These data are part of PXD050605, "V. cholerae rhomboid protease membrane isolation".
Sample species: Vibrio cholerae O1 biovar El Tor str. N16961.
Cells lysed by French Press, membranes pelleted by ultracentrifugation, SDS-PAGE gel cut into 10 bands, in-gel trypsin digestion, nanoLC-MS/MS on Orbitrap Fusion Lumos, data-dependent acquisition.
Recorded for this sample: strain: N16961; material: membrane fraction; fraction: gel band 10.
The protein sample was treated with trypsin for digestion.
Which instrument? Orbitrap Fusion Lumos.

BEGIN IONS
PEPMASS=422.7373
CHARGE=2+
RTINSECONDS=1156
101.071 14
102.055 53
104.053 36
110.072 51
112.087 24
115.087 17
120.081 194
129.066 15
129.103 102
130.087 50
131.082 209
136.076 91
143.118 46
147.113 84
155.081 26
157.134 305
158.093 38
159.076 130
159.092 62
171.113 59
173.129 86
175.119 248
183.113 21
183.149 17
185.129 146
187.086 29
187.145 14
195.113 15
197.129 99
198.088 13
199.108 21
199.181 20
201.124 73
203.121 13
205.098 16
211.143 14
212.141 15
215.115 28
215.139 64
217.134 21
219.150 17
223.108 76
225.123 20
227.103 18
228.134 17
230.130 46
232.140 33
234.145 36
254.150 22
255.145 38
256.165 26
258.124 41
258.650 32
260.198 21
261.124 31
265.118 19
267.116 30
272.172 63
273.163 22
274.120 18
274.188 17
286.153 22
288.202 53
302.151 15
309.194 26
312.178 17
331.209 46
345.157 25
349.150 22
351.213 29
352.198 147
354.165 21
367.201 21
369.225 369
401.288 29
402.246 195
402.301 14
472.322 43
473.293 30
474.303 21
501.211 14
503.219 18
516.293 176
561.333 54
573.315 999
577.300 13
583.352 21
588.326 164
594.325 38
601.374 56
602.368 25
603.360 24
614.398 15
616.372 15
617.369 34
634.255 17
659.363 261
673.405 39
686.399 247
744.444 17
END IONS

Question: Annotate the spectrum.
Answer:
imm. R-NH3	112.087
imm. F	120.081
a2	131.082
internal IG-CO	143.118
internal AI-CO	157.134
y1-NH3	158.093
b2	159.076
internal IG	171.113
y1	175.119
internal AI	185.129
internal PP	195.113
internal GF	205.098
b3-H2O	254.150
y2-NH3	255.145
y4²⁺	258.650
y2	272.172
internal GFP	302.151
y3-H2O	351.213
y3-NH3	352.198
y3	369.225
y4	516.293
y6	686.399

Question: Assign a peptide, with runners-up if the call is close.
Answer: SAIGFPPR (0.99)